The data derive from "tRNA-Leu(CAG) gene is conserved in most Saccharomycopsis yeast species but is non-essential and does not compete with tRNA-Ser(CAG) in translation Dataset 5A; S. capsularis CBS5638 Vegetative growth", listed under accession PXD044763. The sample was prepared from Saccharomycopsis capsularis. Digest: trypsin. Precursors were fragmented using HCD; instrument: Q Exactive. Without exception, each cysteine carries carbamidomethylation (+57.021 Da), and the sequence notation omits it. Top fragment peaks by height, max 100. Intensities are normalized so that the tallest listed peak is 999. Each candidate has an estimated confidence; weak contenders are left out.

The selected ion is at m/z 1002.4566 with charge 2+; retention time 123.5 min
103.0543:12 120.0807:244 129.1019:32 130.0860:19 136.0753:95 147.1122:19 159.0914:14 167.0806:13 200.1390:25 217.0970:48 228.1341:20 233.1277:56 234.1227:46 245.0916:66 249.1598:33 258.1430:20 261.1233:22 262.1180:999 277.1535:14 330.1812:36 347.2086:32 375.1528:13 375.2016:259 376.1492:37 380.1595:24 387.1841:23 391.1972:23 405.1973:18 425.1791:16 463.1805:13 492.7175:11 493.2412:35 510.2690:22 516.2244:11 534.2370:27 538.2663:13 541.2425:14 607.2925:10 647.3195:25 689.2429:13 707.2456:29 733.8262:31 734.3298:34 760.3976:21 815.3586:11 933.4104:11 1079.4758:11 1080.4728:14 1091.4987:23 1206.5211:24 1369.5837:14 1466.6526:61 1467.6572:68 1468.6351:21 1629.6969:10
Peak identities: 147.1122 [y1], 405.1973 [y3], 534.2370 [y4], 647.3195 [y5], 760.3976 [y6], 1091.4987 [y9], 1206.5211 [y10], 1369.5837 [y11], 1466.6526 [y12], 733.8262 [y12++], 1629.6969 [y13], 815.3586 [y13++], 262.1180 [b2], 375.2016 [b3], 538.2663 [b4], 129.1019 [y1-H2O], 130.0860 [y1-NH3], 258.1430 [y2-H2O], 387.1841 [y3-H2O], 516.2244 [y4-H2O], 245.0916 [b2-NH3], 234.1227 [a2], 347.2086 [a3], 510.2690 [a4], 200.1390 [internal NI-CO], 228.1341 [internal NI], 233.1277 [internal YP-CO], 249.1598 [internal IY-CO], 261.1233 [internal YP], 277.1535 [internal IY], 376.1492 [internal PYD], 391.1972 [internal NIY], 463.1805 [internal PYDS], 707.2456 [internal PYDSED], 120.0807 [F immonium], 136.0753 [Y immonium], 734.3298 [y12++ 13C], 1467.6572 [y12 13C]
Top candidate: FNIYPYDSEDLLEEEK
Match confidence: 0.99
Mods: none
Monoisotopic mass: 2002.9048 Da
Error: -3.1 ppm
Intensity explained: 89%
Bond coverage: 11 of 15
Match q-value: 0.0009
Residues whose order the peaks leave open: F1-N2, S8-D10